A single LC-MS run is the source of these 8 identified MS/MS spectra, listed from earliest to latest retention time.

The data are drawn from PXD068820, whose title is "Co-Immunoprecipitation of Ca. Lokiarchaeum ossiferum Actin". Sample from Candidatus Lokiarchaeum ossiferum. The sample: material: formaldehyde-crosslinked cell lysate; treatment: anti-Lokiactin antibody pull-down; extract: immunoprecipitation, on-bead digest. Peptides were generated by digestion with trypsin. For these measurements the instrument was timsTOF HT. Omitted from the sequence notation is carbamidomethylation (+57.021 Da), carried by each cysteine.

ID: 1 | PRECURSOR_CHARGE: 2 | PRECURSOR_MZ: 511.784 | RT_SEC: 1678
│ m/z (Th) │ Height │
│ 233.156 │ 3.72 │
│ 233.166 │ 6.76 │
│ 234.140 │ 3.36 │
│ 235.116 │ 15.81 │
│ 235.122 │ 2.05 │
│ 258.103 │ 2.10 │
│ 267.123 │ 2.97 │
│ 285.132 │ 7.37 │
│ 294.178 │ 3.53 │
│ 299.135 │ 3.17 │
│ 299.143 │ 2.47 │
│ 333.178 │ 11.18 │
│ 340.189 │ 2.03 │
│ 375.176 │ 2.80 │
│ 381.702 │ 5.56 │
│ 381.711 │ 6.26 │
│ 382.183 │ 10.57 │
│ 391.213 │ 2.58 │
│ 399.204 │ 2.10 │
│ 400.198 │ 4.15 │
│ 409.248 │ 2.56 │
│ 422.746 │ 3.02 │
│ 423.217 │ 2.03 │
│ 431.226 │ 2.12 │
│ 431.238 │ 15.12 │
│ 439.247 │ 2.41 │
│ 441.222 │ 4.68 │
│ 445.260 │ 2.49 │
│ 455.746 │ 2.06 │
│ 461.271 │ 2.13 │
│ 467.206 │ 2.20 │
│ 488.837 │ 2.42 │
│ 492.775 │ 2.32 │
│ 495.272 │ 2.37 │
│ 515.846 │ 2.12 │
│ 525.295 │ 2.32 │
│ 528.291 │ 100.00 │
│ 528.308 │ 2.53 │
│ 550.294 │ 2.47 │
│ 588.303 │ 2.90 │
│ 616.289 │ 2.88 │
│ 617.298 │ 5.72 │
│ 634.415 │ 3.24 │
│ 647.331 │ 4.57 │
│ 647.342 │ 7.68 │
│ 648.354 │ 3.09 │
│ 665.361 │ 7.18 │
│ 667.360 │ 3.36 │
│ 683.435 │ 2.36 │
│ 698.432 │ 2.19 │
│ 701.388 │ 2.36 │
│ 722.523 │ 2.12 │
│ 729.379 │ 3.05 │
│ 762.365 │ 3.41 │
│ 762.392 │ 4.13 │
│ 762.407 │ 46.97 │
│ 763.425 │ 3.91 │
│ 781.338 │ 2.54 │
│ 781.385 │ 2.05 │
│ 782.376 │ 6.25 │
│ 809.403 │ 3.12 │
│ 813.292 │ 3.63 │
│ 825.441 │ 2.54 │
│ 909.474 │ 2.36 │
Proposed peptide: IFPHPHFK
Confidence: firm
Elemental formula: C52H71N13O9
Monoisotopic mass: 1021.5498 Da
From protein: FAD-binding PCMH-type domain-containing protein (NEF87_004856, A0ABY6I174)
Identified fragments: 233.166 -> a2; 235.116 -> int. PH; 285.132 -> int. HF; 294.178 -> y2; 333.178 -> y5^2; 381.702 -> y6^2; 382.183 -> int. FPH; 431.238 -> y3; 495.272 -> b4; 528.291 -> y4; 665.361 -> y5; 701.388 -> a6; 729.379 -> b6; 762.407 -> y6; 909.474 -> y7

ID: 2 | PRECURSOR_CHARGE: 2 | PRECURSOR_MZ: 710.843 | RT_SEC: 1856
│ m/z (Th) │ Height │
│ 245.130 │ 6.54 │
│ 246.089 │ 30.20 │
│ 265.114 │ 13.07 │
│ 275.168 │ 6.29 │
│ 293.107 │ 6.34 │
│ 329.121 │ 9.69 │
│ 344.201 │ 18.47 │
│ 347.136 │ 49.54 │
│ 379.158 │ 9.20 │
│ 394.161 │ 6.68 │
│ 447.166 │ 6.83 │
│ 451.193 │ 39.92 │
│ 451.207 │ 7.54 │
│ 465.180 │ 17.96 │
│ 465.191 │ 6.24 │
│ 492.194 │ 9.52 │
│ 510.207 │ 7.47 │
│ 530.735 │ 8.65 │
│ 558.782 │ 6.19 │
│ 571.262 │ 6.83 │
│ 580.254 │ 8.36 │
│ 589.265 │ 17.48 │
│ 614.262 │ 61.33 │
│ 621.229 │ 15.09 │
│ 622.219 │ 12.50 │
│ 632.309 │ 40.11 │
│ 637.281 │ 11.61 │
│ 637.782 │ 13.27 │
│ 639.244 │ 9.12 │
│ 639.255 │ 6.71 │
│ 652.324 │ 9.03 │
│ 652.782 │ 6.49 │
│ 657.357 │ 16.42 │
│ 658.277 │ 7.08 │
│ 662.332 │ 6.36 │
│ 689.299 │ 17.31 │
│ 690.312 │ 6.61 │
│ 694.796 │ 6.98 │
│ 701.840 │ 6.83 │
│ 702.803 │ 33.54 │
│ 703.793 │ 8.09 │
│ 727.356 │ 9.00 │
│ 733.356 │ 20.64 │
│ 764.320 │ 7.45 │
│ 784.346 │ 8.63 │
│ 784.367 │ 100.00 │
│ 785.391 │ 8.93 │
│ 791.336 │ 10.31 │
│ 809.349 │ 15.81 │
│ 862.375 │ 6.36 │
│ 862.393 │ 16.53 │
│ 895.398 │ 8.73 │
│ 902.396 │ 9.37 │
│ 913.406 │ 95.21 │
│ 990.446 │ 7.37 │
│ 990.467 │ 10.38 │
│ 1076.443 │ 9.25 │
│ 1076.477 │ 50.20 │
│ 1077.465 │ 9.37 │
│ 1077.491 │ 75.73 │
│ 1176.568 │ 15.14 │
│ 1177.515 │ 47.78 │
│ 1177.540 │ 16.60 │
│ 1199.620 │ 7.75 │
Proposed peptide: MLVSQETPEMQK
Confidence: firm
Elemental formula: C59H101N15O21S2
Monoisotopic mass: 1419.6738 Da
From protein: Aminopeptidase (NEF87_002582, A0ABY6HVA7)
Identified fragments: 245.130 -> b2; 275.168 -> y2; 344.201 -> b3; 530.735 -> y9-NH3^2; 632.309 -> y5; 701.840 -> parent-H2O^2; 733.356 -> y6; 862.393 -> y7; 990.446 -> y8; 1077.491 -> y9; 1176.568 -> y10
Further peaks fit a co-eluting peptide: MNTYEGIYGSCK/2 at m/z 711.80, with 246.089 -> b2; 614.262 -> y5; 639.244 -> b5; 784.367 -> y7; 809.349 -> b7; 913.406 -> y8; 1076.477 -> y9; 1177.515 -> y10

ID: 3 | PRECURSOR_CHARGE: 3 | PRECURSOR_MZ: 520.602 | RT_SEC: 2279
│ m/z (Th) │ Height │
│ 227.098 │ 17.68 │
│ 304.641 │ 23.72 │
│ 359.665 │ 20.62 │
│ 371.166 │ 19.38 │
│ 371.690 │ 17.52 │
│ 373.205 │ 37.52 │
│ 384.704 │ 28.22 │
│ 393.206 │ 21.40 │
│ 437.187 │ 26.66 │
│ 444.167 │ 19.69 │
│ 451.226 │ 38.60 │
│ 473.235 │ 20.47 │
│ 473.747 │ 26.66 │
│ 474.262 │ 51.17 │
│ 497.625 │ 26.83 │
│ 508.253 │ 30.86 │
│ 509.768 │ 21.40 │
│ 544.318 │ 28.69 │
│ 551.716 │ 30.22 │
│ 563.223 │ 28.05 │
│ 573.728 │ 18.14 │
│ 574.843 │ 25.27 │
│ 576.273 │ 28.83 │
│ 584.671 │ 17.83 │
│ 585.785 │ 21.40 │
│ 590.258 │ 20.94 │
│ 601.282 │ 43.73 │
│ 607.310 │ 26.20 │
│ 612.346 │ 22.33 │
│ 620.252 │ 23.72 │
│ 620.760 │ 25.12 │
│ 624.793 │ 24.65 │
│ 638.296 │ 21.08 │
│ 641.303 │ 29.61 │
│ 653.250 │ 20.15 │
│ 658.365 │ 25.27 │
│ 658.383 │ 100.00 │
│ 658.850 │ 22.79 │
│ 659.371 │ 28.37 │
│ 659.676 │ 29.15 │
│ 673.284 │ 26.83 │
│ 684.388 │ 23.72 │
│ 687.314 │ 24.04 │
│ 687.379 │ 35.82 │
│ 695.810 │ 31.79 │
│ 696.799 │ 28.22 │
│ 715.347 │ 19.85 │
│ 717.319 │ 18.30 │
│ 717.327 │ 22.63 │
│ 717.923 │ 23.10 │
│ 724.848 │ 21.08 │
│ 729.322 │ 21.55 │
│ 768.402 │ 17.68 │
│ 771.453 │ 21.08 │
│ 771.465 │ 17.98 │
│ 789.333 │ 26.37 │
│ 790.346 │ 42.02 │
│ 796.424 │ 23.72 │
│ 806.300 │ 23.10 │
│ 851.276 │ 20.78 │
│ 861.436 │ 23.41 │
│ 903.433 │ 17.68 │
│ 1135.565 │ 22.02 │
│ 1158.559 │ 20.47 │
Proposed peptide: YNHSVGMLALTPEK
Confidence: good
Elemental formula: C69H110N18O21S
Monoisotopic mass: 1558.7814 Da
From protein: Zinc-ribbon domain-containing protein (NEF87_003726, A0ABY6HV97)
Identified fragments: 373.205 -> y3; 474.262 -> y4; 585.785 -> b11-NH3^2; 601.282 -> b5; 658.383 -> y6; 771.465 -> y7; 789.333 -> b7

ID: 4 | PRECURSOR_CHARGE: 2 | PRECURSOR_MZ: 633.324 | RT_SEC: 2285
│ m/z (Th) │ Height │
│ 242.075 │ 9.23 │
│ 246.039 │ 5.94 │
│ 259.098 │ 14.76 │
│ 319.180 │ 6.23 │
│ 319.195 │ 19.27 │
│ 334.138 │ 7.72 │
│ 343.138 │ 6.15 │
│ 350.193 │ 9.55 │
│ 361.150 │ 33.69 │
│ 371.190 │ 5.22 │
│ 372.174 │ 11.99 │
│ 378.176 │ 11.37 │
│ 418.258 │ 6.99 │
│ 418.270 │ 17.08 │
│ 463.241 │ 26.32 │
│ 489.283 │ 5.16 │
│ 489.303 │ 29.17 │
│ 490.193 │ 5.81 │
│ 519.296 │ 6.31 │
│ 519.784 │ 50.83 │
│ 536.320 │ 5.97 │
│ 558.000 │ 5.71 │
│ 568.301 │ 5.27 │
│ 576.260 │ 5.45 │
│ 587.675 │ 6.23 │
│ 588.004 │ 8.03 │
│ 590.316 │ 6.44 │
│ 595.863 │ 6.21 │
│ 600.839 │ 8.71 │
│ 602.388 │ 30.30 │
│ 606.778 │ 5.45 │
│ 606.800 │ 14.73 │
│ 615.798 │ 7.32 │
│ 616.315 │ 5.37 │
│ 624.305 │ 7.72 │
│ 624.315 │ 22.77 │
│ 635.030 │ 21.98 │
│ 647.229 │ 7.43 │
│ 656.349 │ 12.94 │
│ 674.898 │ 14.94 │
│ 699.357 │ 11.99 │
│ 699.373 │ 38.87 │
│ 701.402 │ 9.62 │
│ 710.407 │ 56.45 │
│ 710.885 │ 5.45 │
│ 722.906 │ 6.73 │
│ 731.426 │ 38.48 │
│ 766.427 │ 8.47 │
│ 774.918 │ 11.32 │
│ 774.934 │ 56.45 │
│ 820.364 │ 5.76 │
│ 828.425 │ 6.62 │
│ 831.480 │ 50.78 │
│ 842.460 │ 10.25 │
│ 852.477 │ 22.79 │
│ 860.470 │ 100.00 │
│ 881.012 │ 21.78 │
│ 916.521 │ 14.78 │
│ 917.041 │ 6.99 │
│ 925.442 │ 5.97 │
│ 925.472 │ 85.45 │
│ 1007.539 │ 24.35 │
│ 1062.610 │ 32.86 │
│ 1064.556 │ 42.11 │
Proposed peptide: SNGFEEIAVATK
Confidence: firm
Elemental formula: C55H88N14O20
Monoisotopic mass: 1264.6299 Da
From protein: VCBS repeat-containing protein (NEF87_004126, A0ABY6HWT4)
Identified fragments: 242.075 -> b3-NH3; 319.195 -> y3; 334.138 -> int. GFE; 372.174 -> int. EEI; 418.270 -> y4; 489.303 -> y5; 602.388 -> y6; 624.315 -> parent-H2O^2; 647.229 -> b6-NH3; 731.426 -> y7; 842.460 -> y8-H2O; 860.470 -> y8; 1007.539 -> y9; 1064.556 -> y10

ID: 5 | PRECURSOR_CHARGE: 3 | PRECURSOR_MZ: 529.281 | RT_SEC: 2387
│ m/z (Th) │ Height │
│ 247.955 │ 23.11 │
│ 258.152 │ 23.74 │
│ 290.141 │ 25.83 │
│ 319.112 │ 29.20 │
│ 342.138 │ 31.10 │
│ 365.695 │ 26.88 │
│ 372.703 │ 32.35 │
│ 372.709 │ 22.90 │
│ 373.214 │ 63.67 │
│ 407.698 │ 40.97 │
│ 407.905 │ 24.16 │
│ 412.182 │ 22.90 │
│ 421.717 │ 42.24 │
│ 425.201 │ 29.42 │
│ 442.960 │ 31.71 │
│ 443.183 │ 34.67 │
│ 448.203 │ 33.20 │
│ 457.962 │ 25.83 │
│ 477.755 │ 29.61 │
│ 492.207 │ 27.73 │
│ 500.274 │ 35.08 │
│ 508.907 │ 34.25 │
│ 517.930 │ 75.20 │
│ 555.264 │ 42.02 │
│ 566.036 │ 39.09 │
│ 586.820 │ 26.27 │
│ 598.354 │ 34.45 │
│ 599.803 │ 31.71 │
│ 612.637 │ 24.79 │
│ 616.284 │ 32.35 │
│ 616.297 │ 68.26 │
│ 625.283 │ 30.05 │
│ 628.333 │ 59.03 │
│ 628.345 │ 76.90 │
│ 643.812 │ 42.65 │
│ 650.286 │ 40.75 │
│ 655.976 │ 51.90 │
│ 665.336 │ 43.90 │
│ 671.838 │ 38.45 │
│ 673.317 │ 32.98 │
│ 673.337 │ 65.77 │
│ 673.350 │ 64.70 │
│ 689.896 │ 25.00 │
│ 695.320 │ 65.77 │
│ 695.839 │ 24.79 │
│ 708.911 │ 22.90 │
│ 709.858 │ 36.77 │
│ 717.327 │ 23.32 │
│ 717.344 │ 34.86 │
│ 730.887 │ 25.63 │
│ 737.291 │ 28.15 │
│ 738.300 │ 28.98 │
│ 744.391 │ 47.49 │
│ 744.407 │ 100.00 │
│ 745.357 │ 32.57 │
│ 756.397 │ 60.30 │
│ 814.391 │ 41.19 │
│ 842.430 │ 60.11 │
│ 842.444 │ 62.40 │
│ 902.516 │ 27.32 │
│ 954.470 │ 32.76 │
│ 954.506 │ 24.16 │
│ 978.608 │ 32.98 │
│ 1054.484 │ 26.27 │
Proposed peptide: TRIEQVDPIMIDR
Confidence: good
Elemental formula: C67H116N20O22S
Monoisotopic mass: 1584.8294 Da
From protein: ABC3 transporter permease C-terminal domain-containing protein (NEF87_001749, A0ABY6HSL9)
Identified fragments: 258.152 -> b2; 290.141 -> y2; 372.709 -> y6^2; 421.717 -> b7^2; 500.274 -> b4; 599.803 -> y10-NH3^2; 628.345 -> b5; 744.407 -> y6; 842.430 -> b7

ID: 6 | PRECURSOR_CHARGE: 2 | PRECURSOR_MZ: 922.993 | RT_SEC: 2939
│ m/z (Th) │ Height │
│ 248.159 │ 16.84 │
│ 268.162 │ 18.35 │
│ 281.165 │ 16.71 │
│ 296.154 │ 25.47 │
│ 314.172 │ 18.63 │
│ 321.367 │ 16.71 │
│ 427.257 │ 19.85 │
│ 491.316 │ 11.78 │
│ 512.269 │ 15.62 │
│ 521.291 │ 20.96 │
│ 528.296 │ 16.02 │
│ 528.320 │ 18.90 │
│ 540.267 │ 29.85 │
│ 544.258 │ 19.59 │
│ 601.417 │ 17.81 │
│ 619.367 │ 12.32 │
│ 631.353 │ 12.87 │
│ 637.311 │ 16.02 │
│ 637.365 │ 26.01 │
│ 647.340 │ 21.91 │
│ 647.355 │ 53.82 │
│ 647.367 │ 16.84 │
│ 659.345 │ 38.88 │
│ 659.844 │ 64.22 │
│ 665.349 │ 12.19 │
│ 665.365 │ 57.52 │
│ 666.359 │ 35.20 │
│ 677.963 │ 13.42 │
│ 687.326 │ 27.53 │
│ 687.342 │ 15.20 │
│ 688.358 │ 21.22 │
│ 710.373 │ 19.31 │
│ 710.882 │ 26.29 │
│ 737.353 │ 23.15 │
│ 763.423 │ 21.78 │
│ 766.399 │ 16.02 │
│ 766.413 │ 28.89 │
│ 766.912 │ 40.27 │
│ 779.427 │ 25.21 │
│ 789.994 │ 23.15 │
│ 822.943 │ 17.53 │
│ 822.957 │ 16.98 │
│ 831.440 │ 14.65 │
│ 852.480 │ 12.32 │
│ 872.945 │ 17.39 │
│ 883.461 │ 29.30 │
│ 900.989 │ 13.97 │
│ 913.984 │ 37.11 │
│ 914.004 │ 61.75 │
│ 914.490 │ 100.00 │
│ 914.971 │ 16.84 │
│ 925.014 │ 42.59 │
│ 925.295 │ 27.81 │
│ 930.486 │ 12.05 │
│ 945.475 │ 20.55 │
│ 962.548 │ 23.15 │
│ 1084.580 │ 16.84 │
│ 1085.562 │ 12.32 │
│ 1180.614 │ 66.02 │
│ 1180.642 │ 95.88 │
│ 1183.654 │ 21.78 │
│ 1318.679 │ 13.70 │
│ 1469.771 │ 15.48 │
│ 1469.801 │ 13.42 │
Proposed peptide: EAIITHPSLPVFYETK
Confidence: firm
Elemental formula: C87H133N19O25
Monoisotopic mass: 1843.9720 Da
From protein: Metallo-beta-lactamase domain-containing protein (NEF87_001675, A0ABY6HPD5)
Identified fragments: 248.159 -> y2; 314.172 -> b3; 427.257 -> b4; 521.291 -> b10-H2O^2; 528.296 -> b5; 540.267 -> y4; 637.365 -> a6; 647.355 -> b6-H2O; 659.345 -> y11^2; 665.365 -> b6; 687.342 -> y5; 737.353 -> int. PVFYET; 766.413 -> y13^2; 766.912 -> y13^2 13C; 822.957 -> y14^2; 831.440 -> b8-H2O; 883.461 -> y7; 913.984 -> parent-H2O^2; 914.490 -> parent-NH3^2; 962.548 -> b9; 1180.614 -> y10

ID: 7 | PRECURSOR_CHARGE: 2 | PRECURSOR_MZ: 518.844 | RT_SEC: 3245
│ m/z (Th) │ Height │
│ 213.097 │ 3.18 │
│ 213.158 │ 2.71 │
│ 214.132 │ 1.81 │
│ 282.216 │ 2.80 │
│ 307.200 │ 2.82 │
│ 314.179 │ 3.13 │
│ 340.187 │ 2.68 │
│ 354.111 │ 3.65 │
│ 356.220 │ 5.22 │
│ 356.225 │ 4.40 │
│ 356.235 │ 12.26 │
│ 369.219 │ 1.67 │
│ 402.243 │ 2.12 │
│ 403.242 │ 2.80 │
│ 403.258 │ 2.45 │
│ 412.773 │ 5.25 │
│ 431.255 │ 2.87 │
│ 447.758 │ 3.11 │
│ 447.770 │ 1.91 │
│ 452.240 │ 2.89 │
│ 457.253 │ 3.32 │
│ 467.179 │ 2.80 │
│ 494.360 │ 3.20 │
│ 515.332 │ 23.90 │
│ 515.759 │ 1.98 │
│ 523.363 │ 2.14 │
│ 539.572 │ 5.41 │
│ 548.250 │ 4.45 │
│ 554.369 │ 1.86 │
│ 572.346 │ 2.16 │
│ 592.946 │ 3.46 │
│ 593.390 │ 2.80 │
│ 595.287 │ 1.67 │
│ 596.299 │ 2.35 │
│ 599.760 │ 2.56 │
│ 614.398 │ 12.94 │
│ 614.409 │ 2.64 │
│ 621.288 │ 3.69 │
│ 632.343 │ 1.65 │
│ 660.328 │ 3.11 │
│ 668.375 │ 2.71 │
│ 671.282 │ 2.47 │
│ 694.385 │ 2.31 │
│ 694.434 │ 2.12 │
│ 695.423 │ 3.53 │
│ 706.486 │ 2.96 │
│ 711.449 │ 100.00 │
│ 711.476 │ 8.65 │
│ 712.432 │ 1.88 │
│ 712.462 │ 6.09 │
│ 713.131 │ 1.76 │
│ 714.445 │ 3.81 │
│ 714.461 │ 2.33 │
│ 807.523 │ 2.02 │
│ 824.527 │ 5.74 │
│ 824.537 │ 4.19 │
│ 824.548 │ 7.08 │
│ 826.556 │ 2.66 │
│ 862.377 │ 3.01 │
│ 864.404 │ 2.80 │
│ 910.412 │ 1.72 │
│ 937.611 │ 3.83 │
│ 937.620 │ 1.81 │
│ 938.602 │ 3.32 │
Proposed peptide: VLIPVLAVGR
Confidence: firm
Elemental formula: C49H89N13O11
Monoisotopic mass: 1035.6805 Da
From protein: Transcription termination factor FttA (fttA, A0ABY6HV29)
Identified fragments: 213.158 -> b2; 214.132 -> y2-H2O; 314.179 -> y3-NH3; 356.225 -> y7^2; 402.243 -> y4; 412.773 -> y8^2; 515.332 -> y5; 614.398 -> y6; 694.434 -> y7-NH3; 706.486 -> b7; 711.449 -> y7; 807.523 -> y8-NH3; 824.537 -> y8; 937.620 -> y9

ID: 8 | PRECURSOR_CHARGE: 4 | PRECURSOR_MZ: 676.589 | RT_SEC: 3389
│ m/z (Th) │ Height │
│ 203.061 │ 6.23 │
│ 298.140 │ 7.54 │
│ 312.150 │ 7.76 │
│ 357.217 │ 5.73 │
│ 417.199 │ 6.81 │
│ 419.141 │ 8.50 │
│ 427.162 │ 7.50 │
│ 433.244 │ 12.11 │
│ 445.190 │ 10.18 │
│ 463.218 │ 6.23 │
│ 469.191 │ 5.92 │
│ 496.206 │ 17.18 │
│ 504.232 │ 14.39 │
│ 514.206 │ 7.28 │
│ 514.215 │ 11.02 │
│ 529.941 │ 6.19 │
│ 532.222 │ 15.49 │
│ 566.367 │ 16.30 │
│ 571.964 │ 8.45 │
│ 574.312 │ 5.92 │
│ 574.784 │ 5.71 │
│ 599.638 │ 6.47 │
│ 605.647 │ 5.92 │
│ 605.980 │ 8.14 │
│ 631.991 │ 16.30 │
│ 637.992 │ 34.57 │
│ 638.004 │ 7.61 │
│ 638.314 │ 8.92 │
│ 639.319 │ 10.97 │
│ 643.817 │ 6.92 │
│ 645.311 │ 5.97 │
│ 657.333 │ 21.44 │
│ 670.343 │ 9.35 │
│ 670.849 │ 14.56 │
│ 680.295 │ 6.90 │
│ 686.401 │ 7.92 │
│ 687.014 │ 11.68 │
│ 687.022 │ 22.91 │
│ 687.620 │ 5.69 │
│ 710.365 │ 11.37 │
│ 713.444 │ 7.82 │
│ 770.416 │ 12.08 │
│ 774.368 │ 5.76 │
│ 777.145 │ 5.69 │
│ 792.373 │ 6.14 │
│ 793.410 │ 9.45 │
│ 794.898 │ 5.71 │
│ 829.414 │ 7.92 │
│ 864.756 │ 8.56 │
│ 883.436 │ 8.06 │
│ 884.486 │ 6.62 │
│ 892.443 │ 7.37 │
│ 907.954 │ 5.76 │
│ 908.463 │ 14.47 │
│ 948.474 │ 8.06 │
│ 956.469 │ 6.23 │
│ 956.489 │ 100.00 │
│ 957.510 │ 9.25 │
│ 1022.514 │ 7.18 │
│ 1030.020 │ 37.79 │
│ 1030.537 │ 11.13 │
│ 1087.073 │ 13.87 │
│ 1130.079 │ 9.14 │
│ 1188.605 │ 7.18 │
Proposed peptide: ISEDSLFPTQFVHDGFIISHSAQK
Confidence: good
Elemental formula: C123H183N31O38
Monoisotopic mass: 2702.3340 Da
From protein: Pyruvate synthase subunit PorA (NEF87_002874, A0ABY6HVV1)
Identified fragments: 312.150 -> b3-H2O; 417.199 -> a4; 419.141 -> int. SEDS; 433.244 -> y4; 445.190 -> b4; 463.218 -> int. DSLF; 504.232 -> a5; 514.215 -> b5-H2O; 532.222 -> b5; 571.964 -> y15^3; 605.647 -> y16^3; 605.980 -> y16^3 13C; 637.992 -> y17^3; 639.319 -> y6-H2O; 645.311 -> b6; 657.333 -> y6; 670.343 -> y12^2; 670.849 -> y12^2 13C; 687.022 -> y18^3; 710.365 -> int. PTQFVH; 770.416 -> y7; 774.368 -> b7-H2O; 792.373 -> b7; 793.410 -> y14^2; 907.954 -> y16^2; 956.489 -> y17^2; 1030.020 -> y18^2; 1130.079 -> y20^2